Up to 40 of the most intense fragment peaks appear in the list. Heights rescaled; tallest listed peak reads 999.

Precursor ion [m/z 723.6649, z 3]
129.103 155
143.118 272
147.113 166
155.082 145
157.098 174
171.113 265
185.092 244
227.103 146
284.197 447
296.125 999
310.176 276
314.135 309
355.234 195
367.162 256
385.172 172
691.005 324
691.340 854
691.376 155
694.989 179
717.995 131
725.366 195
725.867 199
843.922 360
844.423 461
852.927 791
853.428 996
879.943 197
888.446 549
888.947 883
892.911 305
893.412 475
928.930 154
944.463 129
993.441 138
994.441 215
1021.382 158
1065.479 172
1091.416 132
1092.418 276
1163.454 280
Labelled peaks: 147.113 -> y1+ +K, 310.176 -> y2+ +Y, 725.366 -> y12++, 892.911 -> y15++ +PAS[+79.9663], 185.092 -> b2+ +SP, 314.135 -> b3+ +E, 385.172 -> b4+ +A, 129.103 -> y1-H2O+, 843.922 -> y15-H3PO4++, 296.125 -> b3-H2O+, 367.162 -> b4-H2O+, 157.098 -> a2+, 691.005 -> precursor-H3PO4+++, 717.995 -> precursor-NH3+++, 284.197 -> int(VAL), 725.867 -> y12++ iso1, 844.423 -> y15-H3PO4++ iso1, 893.412 -> y15++ iso1
Proposed sequence: SPEAPAS[+79.9663]PEREEVALSEYK
ID confidence: 0.85
Formula: C90H142N23O37P; Bonds covered: 6 of 18; Protein match: Microtubule-associated protein 2 (MAP2, P11137); Position in protein: 1347-1365; Observed mass: 2167.973 Da; Termini: one end was not made by the enzyme; Residues whose order the peaks leave open: S1-P2, P5-S7, P8-E17

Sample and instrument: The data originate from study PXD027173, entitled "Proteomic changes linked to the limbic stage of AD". The sample was obtained from Homo sapiens. Protease used: trypsin. Which instrument and fragmentation? Q Exactive HF and HCD.